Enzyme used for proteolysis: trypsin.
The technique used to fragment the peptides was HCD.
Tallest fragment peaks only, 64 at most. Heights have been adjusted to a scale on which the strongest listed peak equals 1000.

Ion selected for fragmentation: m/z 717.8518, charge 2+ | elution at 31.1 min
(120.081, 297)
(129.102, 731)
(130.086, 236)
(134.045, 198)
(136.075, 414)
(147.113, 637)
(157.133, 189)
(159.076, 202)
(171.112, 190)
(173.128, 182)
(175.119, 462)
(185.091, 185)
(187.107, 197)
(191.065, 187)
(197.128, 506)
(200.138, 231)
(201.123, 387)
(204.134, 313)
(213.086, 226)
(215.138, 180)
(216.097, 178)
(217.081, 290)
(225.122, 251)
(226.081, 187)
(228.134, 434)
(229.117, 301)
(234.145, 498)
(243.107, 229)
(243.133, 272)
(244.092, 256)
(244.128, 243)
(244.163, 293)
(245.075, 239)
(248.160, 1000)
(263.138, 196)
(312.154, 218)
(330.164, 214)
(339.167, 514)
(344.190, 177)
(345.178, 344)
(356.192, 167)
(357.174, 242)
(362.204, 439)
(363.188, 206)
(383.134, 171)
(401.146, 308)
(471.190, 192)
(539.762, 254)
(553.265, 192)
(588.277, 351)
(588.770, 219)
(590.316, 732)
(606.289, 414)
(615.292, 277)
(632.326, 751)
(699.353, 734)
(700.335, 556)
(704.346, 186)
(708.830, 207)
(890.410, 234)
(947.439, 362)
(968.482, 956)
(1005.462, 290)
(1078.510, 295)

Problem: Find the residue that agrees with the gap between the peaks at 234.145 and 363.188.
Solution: Here the gap is 129.043, a match for glutamate (E) with its residue mass of 129.043.

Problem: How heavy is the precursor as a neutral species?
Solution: By the relation M = (m/z − 1.00728) × 2, M is 1433.689 Da.

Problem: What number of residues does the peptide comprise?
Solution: Residues: 12.

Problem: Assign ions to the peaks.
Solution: [(147.113, "y1"), (234.145, "y2"), (363.188, "y3"), (590.316, "y5"), (1078.510, "y9"), (539.762, "y9(2+)"), (228.134, "b2"), (357.174, "b3"), (129.102, "y1-H2O"), (130.086, "y1-NH3"), (345.178, "y3-H2O"), (339.167, "b3-H2O"), (200.138, "a2"), (312.154, "internal LES-H2O"), (330.164, "internal LES")]

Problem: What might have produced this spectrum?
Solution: NLEVQM[Oxidation]NNLESK
Match confidence: 99%

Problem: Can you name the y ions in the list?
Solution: y1, y2, y3, y5 and y9.